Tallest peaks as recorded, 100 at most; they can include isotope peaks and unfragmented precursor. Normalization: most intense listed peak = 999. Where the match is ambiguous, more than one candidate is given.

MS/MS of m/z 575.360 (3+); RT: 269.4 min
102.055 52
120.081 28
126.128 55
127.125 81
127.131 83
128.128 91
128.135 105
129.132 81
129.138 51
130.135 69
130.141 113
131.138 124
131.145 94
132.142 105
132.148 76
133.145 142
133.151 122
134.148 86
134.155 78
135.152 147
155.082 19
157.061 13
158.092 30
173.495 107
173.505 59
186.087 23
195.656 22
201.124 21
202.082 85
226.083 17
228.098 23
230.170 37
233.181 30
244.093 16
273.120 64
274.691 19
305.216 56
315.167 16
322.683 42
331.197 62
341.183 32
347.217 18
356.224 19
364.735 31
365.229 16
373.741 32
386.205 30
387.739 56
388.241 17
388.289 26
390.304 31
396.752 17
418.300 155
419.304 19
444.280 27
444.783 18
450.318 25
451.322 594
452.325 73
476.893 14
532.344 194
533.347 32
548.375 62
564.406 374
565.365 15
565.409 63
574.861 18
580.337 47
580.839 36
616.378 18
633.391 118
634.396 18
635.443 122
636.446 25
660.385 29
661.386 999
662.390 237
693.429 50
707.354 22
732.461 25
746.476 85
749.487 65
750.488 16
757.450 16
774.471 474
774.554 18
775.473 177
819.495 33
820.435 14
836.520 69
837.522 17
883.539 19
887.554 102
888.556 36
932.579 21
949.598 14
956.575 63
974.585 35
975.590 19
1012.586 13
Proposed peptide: [TMTpro]-INEILSNALK[TMTpro] at M+1 (0.90) or [TMTpro]-LFQVAAELPK[TMTpro] (0.05)
The fragments do not clearly separate these candidates.
Molecular formula: C65[13C]14H137N15[15N]4O22
Calculated mass: 1722.0537 Da
Intensity explained: 85%
Observed mass: 1723.058 Da (M+1 peak)
Annotation, taking the likeliest candidate:
mz,ion
661.386,b3
451.322,y1
774.471,b4
564.406,y2
662.390,b3 iso1
532.344,b2
775.473,b4 iso1
418.300,b1
135.152,reporter
133.145,reporter
131.138,reporter
133.151,reporter
635.443,y3
633.391,a3
130.141,reporter
128.135,reporter
132.142,reporter
887.554,b5
131.145,reporter
128.128,reporter
134.148,reporter
202.082,internal SN
746.476,a4
127.131,reporter
129.132,reporter
127.125,reporter
134.155,reporter
132.148,reporter
452.325,y1 iso1
836.520,y5
130.135,reporter
749.487,y4
273.120,internal SNA
565.409,y2 iso1
956.575,b6-H2O
305.216,tag ion
126.128,reporter
102.055,E immonium
129.138,reporter
888.556,b5 iso1
974.585,b6
819.495,y5-NH3
533.347,b2 iso1
390.304,a1
158.092,internal NA-CO
386.205,internal LSNA
636.446,y3 iso1
732.461,y4-NH3
186.087,internal NA
932.579,y6-NH3
201.124,internal LS
975.590,b6 iso1
419.304,b1 iso1
634.396,a3 iso1
837.522,y5 iso1
226.083,internal NE-H2O
244.093,internal NE
757.450,b4-NH3
750.488,y4 iso1
315.167,internal LSN
949.598,y6

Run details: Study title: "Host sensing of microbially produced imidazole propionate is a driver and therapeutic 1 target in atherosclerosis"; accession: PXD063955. The specimen is from Mus musculus. Peptides were generated by digestion with trypsin. Measured on Orbitrap Fusion (HCD).